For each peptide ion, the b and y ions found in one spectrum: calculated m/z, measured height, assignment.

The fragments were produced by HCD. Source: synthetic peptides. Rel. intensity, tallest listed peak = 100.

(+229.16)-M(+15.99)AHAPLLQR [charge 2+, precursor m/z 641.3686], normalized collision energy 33
- 175.119/100 y1
- 377.206/33 b1
- 626.398/67 y5
- 656.339/33 b4
- 697.436/67 y6
- 834.494/67 y7
- 905.532/67 y8

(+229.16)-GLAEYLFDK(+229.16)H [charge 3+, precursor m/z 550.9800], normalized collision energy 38
- 156.077/100 y1
- 257.171/19 y2^2
- 287.192/2 b1
- 314.684/8 y3^2
- 388.219/25 y4^2
- 400.276/4 b2
- 444.761/7 y5^2
- 471.313/15 b3
- 513.335/20 y2
- 526.292/5 y6^2
- 600.355/52 b4
- 628.362/23 y3
- 748.432/31 b9^2
- 763.419/50 b5
- 775.430/26 y4
- 876.503/15 b6
- 888.514/5 y5
- 1023.571/3 b7
- 1138.598/6 b8

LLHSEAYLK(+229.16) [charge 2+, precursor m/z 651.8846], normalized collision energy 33
- 227.175/3 b2
- 364.234/44 b3
- 376.276/40 y1
- 451.266/10 b4
- 489.360/20 y2
- 538.801/100 y7^2
- 580.309/9 b5
- 595.343/8 y8^2
- 723.460/37 y4
- 814.409/5 b7
- 852.503/27 y5
- 927.493/4 b8
- 939.535/60 y6
- 1076.594/5 y7

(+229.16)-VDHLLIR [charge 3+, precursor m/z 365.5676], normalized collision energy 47
- 175.119/66 y1
- 288.203/15 y2
- 291.166/2 b3^2
- 329.239/38 b1
- 401.287/21 y3
- 444.266/100 b2
- 514.371/6 y4
- 581.324/4 b3

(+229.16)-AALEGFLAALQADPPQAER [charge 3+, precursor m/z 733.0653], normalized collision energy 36
- 175.119/5 y1
- 300.659/3 y5^2
- 301.207/1 b1
- 304.162/1 y2
- 349.185/8 y6^2
- 372.244/2 b2
- 375.199/2 y3
- 485.328/4 b3
- 503.257/1 y4
- 600.310/6 y5
- 614.371/6 b4
- 671.393/24 b5
- 697.363/100 y6
- 812.390/4 y7
- 818.461/47 b6
- 883.427/4 y8
- 931.545/11 b7
- 1002.582/11 b8
- 1011.485/5 y9
- 1073.619/11 b9
- 1124.569/2 y10
- 1186.703/2 b10
- 1195.607/1 y11

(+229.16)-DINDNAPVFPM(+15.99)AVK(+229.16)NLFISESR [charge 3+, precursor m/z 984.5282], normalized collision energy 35
- 175.119/17 y1
- 262.151/43 y2
- 345.197/45 b1
- 391.194/4 y3
- 458.281/17 b2
- 478.226/13 y4
- 572.324/15 b3
- 591.310/6 y5
- 661.885/6 y9^2
- 687.351/68 b4
- 711.419/6 y10^2
- 738.378/13 y6
- 746.938/11 y11^2
- 801.394/45 b5
- 851.462/9 y7
- 868.982/11 y13^2
- 872.431/100 b6
- 965.505/15 y8
- 969.484/11 b7
- 1040.577/21 y16^2
- 1068.552/34 b8
- 1076.095/4 y17^2
- 1215.621/28 b9
- 1322.763/13 y9
- 1421.831/6 y10
- 1492.869/4 y11
- 1736.957/2 y13

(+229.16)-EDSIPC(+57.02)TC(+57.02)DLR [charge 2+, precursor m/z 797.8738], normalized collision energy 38
- 175.119/25 y1
- 288.203/100 y2
- 359.213/10 b1
- 403.230/2 y3
- 474.240/30 b2
- 561.272/33 b3
- 563.261/1 y4
- 664.308/2 y5
- 674.356/25 b4
- 921.392/11 y7
- 931.439/1 b6
- 1034.476/1 y8
- 1121.508/8 y9
- 1236.535/2 y10
- 1307.545/3 b9

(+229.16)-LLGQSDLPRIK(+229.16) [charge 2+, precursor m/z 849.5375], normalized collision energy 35
- 343.254/86 b1
- 376.276/35 y1
- 428.303/14 y5^2
- 456.338/40 b2
- 485.816/2 y6^2
- 489.360/12 y2
- 513.360/13 b3
- 605.361/14 b9^2
- 621.872/3 y9^2
- 641.418/13 b4
- 645.461/2 y3
- 678.414/8 y10^2
- 728.450/6 b5
- 742.514/26 y4
- 843.477/75 b6
- 855.598/100 y5
- 956.561/11 b7
- 970.625/5 y6
- 1057.657/8 y7
- 1185.715/4 y8
- 1242.737/21 y9
- 1355.821/22 y10

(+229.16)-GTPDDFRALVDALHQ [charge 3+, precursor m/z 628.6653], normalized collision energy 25
- 147.076/9 y1
- 284.135/22 y2
- 388.239/1 b2
- 397.219/1 y3
- 468.257/8 y4
- 509.761/2 b7^2
- 583.283/1 y5
- 585.325/100 y10^2
- 600.319/9 b4
- 601.822/1 b9^2
- 642.838/13 y11^2
- 651.356/2 b10^2
- 708.870/22 b11^2
- 715.346/53 b5
- 744.388/13 b12^2
- 800.930/72 b13^2
- 866.473/1 y8
- 869.460/10 b14^2

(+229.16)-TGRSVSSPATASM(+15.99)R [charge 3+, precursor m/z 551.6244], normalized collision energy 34
- 175.119/89 y1
- 272.674/56 b3^2
- 316.190/31 b4^2
- 331.218/5 b1
- 365.724/12 b5^2
- 375.184/50 y7^2
- 388.239/5 b2
- 409.186/7 y3
- 409.240/28 b6^2
- 418.700/5 y8^2
- 452.756/94 b7^2
- 480.223/11 y4
- 501.283/15 b8^2
- 536.801/75 b9^2
- 581.271/26 y5
- 587.325/92 b10^2
- 622.843/100 b11^2
- 631.372/34 b4
- 666.359/94 b12^2
- 739.877/18 b13^2
- 749.361/73 y7
- 836.393/10 y8
- 904.505/7 b7
- 923.425/9 y9

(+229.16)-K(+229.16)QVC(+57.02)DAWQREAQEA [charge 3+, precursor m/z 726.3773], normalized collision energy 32
- 294.218/12 b1^2
- 358.247/28 b2^2
- 407.781/19 b3^2
- 487.797/10 b4^2
- 545.310/100 b5^2
- 580.829/33 b6^2
- 587.428/9 b1
- 673.868/16 b7^2
- 703.337/22 y6
- 737.897/14 b8^2
- 831.396/11 y7
- 880.469/5 b10^2
- 915.988/5 b11^2
- 980.017/7 b12^2
- 1017.475/8 y8
- 1088.512/36 y9
- 1363.570/7 y11

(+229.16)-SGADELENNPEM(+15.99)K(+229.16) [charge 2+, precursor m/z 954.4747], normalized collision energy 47
- 317.202/33 b1
- 374.224/27 b2
- 376.276/30 y1
- 445.261/19 b3
- 560.288/100 b4
- 689.330/50 b5
- 802.414/15 b6
- 931.457/12 b7
- 1045.500/7 b8
- 1159.543/4 b9

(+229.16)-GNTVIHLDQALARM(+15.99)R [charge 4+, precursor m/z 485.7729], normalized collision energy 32
- 175.119/15 y1
- 401.235/11 b2
- 409.552/48 y10^3
- 426.250/33 b6^2
- 431.240/19 y7^2
- 447.247/11 y11^3
- 482.793/7 b7^2
- 488.753/30 y8^2
- 502.282/100 b3
- 540.306/11 b8^2
- 545.295/59 y9^2
- 601.351/89 b4
- 604.335/7 b9^2
- 613.825/74 y10^2
- 639.854/11 b10^2
- 670.367/37 y11^2
- 714.435/52 b5